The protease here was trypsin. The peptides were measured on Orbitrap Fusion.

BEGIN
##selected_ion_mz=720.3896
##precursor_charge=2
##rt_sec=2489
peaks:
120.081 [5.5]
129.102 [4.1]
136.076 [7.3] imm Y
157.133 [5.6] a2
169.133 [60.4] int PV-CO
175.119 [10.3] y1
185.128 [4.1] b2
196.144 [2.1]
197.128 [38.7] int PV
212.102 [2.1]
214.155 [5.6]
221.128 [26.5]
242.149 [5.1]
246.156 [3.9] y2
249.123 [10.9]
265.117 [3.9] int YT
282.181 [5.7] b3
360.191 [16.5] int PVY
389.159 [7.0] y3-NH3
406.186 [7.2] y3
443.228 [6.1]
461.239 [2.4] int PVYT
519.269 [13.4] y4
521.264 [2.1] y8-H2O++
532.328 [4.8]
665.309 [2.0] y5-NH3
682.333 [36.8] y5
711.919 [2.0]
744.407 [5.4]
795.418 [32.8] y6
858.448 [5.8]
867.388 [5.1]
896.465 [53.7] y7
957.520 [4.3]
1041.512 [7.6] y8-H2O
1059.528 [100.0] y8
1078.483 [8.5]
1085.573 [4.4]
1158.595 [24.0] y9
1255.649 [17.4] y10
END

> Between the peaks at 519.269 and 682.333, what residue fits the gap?
Measured gap 163.064 versus residue mass 163.063: a match to tyrosine (Y).

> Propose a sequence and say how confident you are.
- LAPVYTLYLC(cam)AR (near certain)

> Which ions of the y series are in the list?
y1, y2, y3, y4, y5, y6, y7, y8, y9 and y10.

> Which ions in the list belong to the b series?
b2 and b3.

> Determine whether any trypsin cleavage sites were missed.
No site was missed.

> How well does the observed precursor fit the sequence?
Compared with the calculated m/z (720.3894), the error amounts to +0.3 ppm.